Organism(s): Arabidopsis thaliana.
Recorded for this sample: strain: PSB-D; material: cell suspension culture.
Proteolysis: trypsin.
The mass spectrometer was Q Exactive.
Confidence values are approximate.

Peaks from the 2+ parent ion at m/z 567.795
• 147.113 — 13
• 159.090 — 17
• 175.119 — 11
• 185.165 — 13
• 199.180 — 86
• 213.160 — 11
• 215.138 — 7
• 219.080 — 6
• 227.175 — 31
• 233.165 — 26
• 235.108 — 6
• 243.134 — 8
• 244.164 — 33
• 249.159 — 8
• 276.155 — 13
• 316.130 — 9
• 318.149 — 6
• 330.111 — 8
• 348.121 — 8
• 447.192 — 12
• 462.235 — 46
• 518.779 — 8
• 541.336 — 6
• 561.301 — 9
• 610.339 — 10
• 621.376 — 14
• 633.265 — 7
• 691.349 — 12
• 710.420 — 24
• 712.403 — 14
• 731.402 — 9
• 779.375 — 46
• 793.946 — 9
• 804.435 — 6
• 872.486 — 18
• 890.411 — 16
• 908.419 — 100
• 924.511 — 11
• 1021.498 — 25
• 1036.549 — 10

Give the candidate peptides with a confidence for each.
1) LLESMVWEK [99%]

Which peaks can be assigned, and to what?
[(147.113, "y(1)+"), (159.090, "immonium W"), (199.180, "a(2)+"), (215.138, "int(LE-CO)"), (219.080, "int(SM)"), (227.175, "b(2)+"), (243.134, "int(LE)"), (276.155, "y(2)+"), (316.130, "int(WE)"), (318.149, "int(SMV)"), (330.111, "int(ESM-H2O)"), (348.121, "int(ESM)"), (447.192, "int(ESMV)"), (462.235, "y(3)+"), (561.301, "y(4)+"), (779.375, "y(6)+"), (890.411, "y(7)-H2O+"), (908.419, "y(7)+"), (1021.498, "y(8)+")]

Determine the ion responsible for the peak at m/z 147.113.
The peak at m/z 147.113 comes from y(1)+, that is, the last residue (K), charge 1+.

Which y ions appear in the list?
y1, y2, y3, y4, y6, y7 and y8.

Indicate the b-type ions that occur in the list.
b2.